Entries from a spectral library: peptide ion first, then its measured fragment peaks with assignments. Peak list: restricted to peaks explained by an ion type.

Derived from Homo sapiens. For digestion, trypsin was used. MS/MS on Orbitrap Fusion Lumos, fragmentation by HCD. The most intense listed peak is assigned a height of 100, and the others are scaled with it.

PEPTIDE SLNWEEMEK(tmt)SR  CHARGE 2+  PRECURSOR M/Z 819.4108
112.087	8	immonium R-17
159.091	17	immonium W
173.128	80	a2
175.118	44	y1
201.123	25	b2
230.170	100	intact tag
273.134	22	internal-NW-28
301.129	13	internal-NW
315.166	31	b3
440.249	20	y5^2
504.772	28	y6^2
569.294	13	y7^2
602.377	20	y3-17
619.406	14	y3
662.331	37	y8^2
710.840	18	y9-17^2
719.352	73	y9^2
775.888	12	y10^2
810.393	14	precursor-18^2
810.901	26	precursor-17^2
862.463	17	y5-17
879.483	28	y5
991.497	20	y6-17
1008.536	45	y6
1120.549	23	y7-17
1137.574	48	y7
1306.635	16	y8-17
1323.658	31	y8
1437.708	18	y9
1463.694	11	b10
Match confidence: 99%

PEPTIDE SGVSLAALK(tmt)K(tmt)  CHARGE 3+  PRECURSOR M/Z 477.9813
145.060	6	b2
173.129	14	internal-SL-28
187.108	8	internal-VS
201.123	7	internal-SL
226.119	6	b3-18
230.170	56	intact tag
244.129	14	b3
272.162	4	internal-SLA
313.152	8	b4-18
331.162	11	b4
367.271	10	y2^2
376.276	26	y1
423.813	18	y3^2
459.332	44	y4^2
494.851	100	y5^2
551.393	33	y6^2
594.909	52	y7^2
733.538	3	y2
Match confidence: 99%